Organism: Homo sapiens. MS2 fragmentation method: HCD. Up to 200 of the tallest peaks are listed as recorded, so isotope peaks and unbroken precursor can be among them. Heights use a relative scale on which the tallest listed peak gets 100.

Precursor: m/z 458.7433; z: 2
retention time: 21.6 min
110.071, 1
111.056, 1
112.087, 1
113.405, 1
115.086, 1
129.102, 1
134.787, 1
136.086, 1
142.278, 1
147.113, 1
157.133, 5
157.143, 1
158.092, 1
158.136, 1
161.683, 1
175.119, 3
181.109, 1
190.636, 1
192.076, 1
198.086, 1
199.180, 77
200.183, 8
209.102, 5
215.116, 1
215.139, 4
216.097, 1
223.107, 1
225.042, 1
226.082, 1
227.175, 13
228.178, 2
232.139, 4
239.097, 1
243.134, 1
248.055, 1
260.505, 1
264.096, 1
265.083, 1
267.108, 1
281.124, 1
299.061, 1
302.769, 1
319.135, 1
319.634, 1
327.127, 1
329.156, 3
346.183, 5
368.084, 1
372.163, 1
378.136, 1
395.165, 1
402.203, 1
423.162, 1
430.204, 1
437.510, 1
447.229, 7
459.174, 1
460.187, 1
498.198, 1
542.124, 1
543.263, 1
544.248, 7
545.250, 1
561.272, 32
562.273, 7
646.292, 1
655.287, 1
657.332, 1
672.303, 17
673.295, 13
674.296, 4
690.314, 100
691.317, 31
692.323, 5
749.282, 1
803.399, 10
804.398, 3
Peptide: LIENTNGR
ID confidence: 99%
Modifications: none
Precursor error: -5.8 ppm
Explained intensity: 85%
Organism: Homo sapiens
Residues whose order the peaks leave open: none
Assigned peaks:
ion	m/z
y6	690.31
a2	199.18
y5	561.27
y6 M+1	691.32
y6-H2O	672.30
b2	227.18
y7	803.40
a2 M+1	200.18
y5-NH3	544.25
y5 M+1	562.27
y4	447.23
y6 M+2	692.32
y3	346.18
y2	232.14
internal IE-CO	215.14
y1	175.12
y7 M+1	804.40
y3-NH3	329.16
b2 M+1	228.18
internal IE	243.13
y1-NH3	158.09
y5-H2O	543.26
y5-NH3 M+1	545.25
y4-NH3	430.20
y2-NH3	215.12
internal NT	216.10
y7++	402.20
internal NT-H2O	198.09
immonium R-NH3	112.09